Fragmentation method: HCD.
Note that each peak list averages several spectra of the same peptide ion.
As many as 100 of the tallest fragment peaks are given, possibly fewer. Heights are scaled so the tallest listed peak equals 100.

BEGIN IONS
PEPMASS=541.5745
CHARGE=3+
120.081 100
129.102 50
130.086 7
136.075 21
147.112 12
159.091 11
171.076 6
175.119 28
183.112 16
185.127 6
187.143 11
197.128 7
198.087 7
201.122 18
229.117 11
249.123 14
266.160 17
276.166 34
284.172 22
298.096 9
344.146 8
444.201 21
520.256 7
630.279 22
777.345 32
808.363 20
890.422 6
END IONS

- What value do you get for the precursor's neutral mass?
  The m/z less the proton mass (1.00728), all multiplied by 3, is 1621.702 Da.

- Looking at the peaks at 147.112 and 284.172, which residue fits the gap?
  Observed difference: 137.060. Matching residue: histidine (H). Residue mass: 137.059.

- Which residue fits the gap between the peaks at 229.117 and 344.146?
  For a gap of 115.029, the match is aspartate (D), with residue mass 115.027.

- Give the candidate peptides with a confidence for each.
  LDDM[+15.9949]QNIFWC[+57.0215]HK
Confidence: firm, 99%

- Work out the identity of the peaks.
  m/z 120.081: imm(F)
m/z 129.102: y1-H2O
m/z 777.345: y5
m/z 284.172: y2
m/z 630.279: y4
m/z 444.201: y3
m/z 201.122: a2
m/z 266.160: y2-H2O
m/z 147.112: y1
m/z 159.091: imm(W)
m/z 229.117: b2
m/z 298.096: int C[+57.0215]H
m/z 344.146: b3
m/z 130.086: y1-NH3
m/z 890.422: y6

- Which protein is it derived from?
  Hydroperoxide isomerase ALOXE3 (ALOXE3, Q9BYJ1), residues 246 to 257.